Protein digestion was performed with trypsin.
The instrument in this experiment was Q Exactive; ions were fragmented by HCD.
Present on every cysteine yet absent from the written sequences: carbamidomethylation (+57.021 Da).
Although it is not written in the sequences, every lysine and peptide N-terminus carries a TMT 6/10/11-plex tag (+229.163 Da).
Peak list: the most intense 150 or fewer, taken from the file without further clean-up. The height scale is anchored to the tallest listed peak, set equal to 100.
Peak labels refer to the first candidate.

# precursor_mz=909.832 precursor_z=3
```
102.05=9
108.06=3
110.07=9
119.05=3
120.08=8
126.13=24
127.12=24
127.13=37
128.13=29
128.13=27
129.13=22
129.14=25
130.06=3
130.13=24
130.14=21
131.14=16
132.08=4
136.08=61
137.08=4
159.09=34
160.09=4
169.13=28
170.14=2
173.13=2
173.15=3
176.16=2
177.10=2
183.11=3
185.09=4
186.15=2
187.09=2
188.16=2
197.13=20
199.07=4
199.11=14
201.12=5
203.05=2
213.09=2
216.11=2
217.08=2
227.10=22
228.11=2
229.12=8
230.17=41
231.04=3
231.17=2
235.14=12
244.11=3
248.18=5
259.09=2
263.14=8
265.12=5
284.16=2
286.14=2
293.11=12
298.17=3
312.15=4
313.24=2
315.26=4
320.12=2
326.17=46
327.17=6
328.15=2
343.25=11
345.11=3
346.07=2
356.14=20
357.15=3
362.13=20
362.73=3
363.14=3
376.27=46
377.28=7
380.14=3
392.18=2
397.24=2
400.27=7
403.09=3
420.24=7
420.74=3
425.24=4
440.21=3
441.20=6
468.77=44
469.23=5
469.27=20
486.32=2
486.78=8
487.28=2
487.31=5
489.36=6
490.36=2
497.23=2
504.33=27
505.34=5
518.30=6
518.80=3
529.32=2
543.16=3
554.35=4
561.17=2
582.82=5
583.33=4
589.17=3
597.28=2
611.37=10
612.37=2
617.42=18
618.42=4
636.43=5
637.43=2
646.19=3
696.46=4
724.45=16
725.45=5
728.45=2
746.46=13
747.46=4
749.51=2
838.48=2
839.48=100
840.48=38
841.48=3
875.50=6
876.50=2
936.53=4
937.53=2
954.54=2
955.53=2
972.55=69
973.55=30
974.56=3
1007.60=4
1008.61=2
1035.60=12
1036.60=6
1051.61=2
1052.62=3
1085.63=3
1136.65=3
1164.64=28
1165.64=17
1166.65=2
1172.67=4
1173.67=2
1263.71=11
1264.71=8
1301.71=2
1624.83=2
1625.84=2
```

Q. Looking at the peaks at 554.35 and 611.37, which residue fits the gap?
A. Measured gap 57.02 versus residue mass 57.02: a match to glycine (G).

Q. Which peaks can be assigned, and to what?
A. 376.27 is y1; 504.33 is y2; 617.42 is y3; 746.46 is y4; 875.50 is y5; 972.55 is y6; 486.78 is y6 2+; 1085.63 is y7; 1172.67 is y8; 1301.71 is y9; 343.25 is b1; 400.27 is b2; 554.35 is b4; 611.37 is b5; 724.45 is b6; 839.48 is b7; 936.53 is b8; 1035.60 is b9; 1164.64 is b10; 1263.71 is b11; 486.32 is y2-H2O; 487.31 is y2-NH3; 728.45 is y4-H2O; 954.54 is y6-H2O; 955.53 is y6-NH3; 1624.83 is b14-H2O; 315.26 is a1; 696.46 is a6; 1007.60 is a9; 1136.65 is a10; 169.13 is internal PV-CO; 173.13 is internal SL-CO; 183.11 is internal SL-H2O; 185.09 is internal DP-CO; 197.13 is internal PV; 199.07 is internal ES-H2O; 199.11 is internal PE-CO; 201.12 is internal SL; 213.09 is internal DP; 217.08 is internal ES; 227.10 is internal PE; 229.12 is internal LD; 235.14 is internal VY-CO; 259.09 is internal EE; 263.14 is internal VY; 265.12 is internal YE-CO; 286.14 is internal GLD; 293.11 is internal YE; 298.17 is internal SLP; 312.15 is internal DPV; 326.17 is internal LDP; 356.14 is internal PEE; 362.13 is internal YES-H2O; 380.14 is internal YES; 392.18 is internal EVY; 425.24 is internal LDPV; 440.21 is internal PGGLD; 441.20 is internal DPVE; 469.23 is internal LPEE; 597.28 is internal PEELQ; 102.05 is immonium E; 136.08 is immonium Y; 230.17 is intact tag; 126.13 is tag reporter; 127.12 is tag reporter; 127.13 is tag reporter; 128.13 is tag reporter; 128.13 is tag reporter; 129.13 is tag reporter; 129.14 is tag reporter; 130.13 is tag reporter; 130.14 is tag reporter; 131.14 is tag reporter; 137.08 is immonium Y isotope; 170.14 is internal PV-CO isotope; 228.11 is internal PE isotope; 231.17 is intact tag isotope; 327.17 is internal LDP isotope; 357.15 is internal PEE isotope; 363.14 is internal YES-H2O isotope; 377.28 is y1 isotope; 487.28 is y6 2+ isotope; 505.34 is y2 isotope; 612.37 is b5 isotope; 618.42 is y3 isotope; 725.45 is b6 isotope; 747.46 is y4 isotope; 840.48 is b7 isotope; 841.48 is b7 2nd isotope; 876.50 is y5 isotope; 937.53 is b8 isotope; 973.55 is y6 isotope; 974.56 is y6 2nd isotope; 1008.61 is a9 isotope; 1036.60 is b9 isotope; 1165.64 is b10 isotope; 1166.65 is b10 2nd isotope; 1173.67 is y8 isotope; 1264.71 is b11 isotope; 1625.84 is b14-H2O isotope

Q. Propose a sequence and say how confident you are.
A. LGPGGLDPVEVYESLPEELQK, secure, 99%

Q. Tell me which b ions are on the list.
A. b1, b2, b4, b5, b6, b7, b8, b9, b10 and b11.

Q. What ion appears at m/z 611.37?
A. Ion: b5. m/z: 611.37. Corresponds to the first 5 residues (LGPGG), charge 1+.

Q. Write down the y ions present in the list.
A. y1, y2, y3, y4, y5, y6, y7, y8 and y9.